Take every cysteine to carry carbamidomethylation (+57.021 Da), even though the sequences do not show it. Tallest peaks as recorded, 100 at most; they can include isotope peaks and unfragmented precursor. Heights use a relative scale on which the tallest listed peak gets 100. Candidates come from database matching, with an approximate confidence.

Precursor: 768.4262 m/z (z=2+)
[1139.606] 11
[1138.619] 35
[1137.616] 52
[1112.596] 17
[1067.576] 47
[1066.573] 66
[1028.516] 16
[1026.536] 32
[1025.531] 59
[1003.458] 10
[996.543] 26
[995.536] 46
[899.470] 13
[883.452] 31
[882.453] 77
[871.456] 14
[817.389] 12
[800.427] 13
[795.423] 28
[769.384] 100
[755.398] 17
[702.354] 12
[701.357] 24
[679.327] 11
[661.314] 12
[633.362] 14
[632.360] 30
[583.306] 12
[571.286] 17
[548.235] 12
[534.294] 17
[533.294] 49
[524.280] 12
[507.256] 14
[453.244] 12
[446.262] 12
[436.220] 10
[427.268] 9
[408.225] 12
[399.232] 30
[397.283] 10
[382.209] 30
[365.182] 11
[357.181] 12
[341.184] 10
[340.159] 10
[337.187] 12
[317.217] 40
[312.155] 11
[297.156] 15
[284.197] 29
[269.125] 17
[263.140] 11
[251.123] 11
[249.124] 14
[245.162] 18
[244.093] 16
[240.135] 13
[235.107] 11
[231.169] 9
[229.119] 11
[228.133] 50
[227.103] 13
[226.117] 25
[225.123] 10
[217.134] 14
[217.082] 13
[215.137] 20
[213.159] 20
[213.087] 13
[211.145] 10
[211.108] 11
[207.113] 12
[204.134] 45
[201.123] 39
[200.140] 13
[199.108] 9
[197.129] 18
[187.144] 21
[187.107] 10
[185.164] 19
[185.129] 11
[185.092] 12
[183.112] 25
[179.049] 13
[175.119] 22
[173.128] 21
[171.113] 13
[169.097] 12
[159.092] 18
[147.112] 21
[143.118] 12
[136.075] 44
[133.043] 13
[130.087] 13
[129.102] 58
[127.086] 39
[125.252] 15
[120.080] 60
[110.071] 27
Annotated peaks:
* 147.112 = y1+ +K
* 204.134 = y2+ +G
* 317.217 = y3+ +I
* 446.262 = y4+ +E
* 533.294 = y5+ +S
* 632.360 = y6+ +V
* 795.423 = y7+ +Y
* 882.453 = y8+ +S
* 995.536 = y9+ +L
* 1066.573 = y10+ +A
* 1137.616 = y11+ +A
* 228.133 = b2+ +LN
* 399.232 = b3+ +K(+43.01)
* 129.102 = y1-H2O+
* 130.087 = y1-NH3+
* 187.107 = y2-NH3+
* 211.108 = b2-NH3+
* 382.209 = b3-NH3+
* 453.244 = b4-NH3+
* 524.280 = b5-NH3+
* 200.140 = a2+
* 427.268 = K(+43.01)AAL internal
* 136.075 = imm(Y)
* 534.294 = y5+ iso1
* 633.362 = y6+ iso1
* 883.452 = y8+ iso1
* 996.543 = y9+ iso1
* 1067.576 = y10+ iso1
* 1138.619 = y11+ iso1
Best candidate: LNK(+43.01)AALSYVSEIGK
Confidence: 0.90
PTMs: carbamylation on K3; Share of listed intensity explained: 42%; Protein match: BPI fold-containing family B member 2 (BPIFB2, Q8N4F0); Residues: 29-42; Stretches of unproven order: L1-N2

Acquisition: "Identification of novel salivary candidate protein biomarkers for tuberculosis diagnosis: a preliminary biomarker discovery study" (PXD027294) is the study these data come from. The specimen is from Homo sapiens. Sample conditions: material: saliva. Cleaved with trypsin. How were the spectra acquired? On Q Exactive, using HCD.